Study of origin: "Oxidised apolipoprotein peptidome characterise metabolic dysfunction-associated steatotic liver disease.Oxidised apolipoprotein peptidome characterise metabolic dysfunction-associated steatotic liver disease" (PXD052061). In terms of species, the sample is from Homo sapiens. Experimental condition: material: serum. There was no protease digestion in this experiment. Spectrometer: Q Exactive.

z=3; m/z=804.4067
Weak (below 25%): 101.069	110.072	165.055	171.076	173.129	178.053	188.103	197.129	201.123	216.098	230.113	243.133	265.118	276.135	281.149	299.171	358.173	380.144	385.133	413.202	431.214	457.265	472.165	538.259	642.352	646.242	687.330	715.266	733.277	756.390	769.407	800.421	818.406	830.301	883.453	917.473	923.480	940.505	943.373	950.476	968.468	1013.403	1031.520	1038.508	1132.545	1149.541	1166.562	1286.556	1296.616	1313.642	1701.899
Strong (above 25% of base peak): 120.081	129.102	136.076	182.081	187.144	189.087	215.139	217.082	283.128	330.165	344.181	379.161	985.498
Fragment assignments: {"101.07": "imm(Q)", "120.08": "imm(F)", "136.08": "imm(Y)", "182.08": "y1", "187.14": "internal LT-CO", "188.10": "internal NT-CO", "189.09": "a2", "197.13": "internal LT-H2O", "215.14": "internal LT", "216.10": "internal NT", "217.08": "b2", "230.11": "internal TQ", "243.13": "internal EL", "265.12": "y2-H2O", "276.14": "internal FQ", "283.13": "y2", "299.17": "internal LNA", "330.17": "b3", "344.18": "internal ELT", "358.17": "internal TQQ", "379.16": "y3-H2O", "380.14": "y3-NH3", "413.20": "b4-H2O", "431.21": "b4", "687.33": "b6", "800.42": "b7", "923.48": "y8", "968.47": "b9-NH3", "985.50": "b9", "1038.51": "y9", "1149.54": "y10-NH3", "1166.56": "y10", "1296.62": "y11-NH3", "1313.64": "y11"}
Peptide matches:
  SELTQQLNALFQDKLGEVNTY (secure)
Mods: none
Theoretical neutral mass: 2410.2016 Da
Error: -1.4 ppm
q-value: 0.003
Protein: Apolipoprotein A-IV (APOA4, P06727)
Location: 52-72
Order not shown by the fragments: S1-E2, N8-A9, K14-N19